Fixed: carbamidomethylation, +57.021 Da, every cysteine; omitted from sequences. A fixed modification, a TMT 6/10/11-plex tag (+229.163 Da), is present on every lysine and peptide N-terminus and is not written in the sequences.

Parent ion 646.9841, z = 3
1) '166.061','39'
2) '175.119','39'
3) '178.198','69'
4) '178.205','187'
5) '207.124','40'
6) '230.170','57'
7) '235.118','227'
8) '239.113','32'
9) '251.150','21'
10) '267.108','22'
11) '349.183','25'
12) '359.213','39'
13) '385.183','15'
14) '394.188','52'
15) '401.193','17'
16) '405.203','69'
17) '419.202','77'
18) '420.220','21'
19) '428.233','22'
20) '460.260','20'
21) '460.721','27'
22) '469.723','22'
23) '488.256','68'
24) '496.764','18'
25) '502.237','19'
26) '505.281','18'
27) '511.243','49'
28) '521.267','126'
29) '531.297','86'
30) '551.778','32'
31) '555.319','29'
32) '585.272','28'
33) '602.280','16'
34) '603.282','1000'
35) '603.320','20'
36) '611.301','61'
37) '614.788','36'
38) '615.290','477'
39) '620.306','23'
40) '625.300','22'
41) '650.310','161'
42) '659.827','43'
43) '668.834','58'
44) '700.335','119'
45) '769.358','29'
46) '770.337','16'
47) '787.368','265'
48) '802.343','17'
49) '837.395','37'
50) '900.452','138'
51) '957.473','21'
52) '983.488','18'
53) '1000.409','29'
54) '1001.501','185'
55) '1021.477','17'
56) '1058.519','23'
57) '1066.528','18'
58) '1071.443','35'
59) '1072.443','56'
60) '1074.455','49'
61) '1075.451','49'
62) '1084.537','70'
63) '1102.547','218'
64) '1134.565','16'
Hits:
- EEDPHTTLHETASSR (99%)
Modifications: only the fixed ones
Formula: C77[13C]4H128N23[15N]O31
Matched intensity: 71%
Measured neutral mass: 1937.930 Da
Peak labels: 175.119 = y1; 349.183 = y3; 420.220 = y4; 521.267 = y5; 650.310 = y6; 787.368 = y7; 394.188 = y7^2+; 900.452 = y8; 1001.501 = y9; 1102.547 = y10; 551.778 = y10^2+; 620.306 = y11^2+; 668.834 = y12^2+; 359.213 = b1; 488.256 = b2; 603.282 = b3; 700.335 = b4; 837.395 = b5; 419.202 = b5^2+; 469.723 = b6^2+; 769.358 = y7-H2O; 770.337 = y7-NH3; 385.183 = y7-H2O^2+; 983.488 = y9-H2O; 1084.537 = y10-H2O; 611.301 = y11-H2O^2+; 659.827 = y12-H2O^2+; 585.272 = b3-H2O; 460.721 = b6-H2O^2+; 1021.477 = b7-H2O; 511.243 = b7-H2O^2+; 1134.565 = b8-H2O; 460.260 = a2; 207.124 = internal PH-CO; 235.118 = internal PH; 239.113 = internal HT; 251.150 = internal LH; 267.108 = internal HE; 230.170 = whole tag

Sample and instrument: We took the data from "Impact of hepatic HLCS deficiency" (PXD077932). Species sampled: Mus musculus. Recorded for this sample: run type: fraction series; material: liver; genotype: Hlcs floxed; time: 24 h fasted; tmt mix: eGFP-injected control and iCre-injected Hlcs liver knockout; fraction: 17. Protease: trypsin. Instrument: Orbitrap Fusion Lumos, HCD.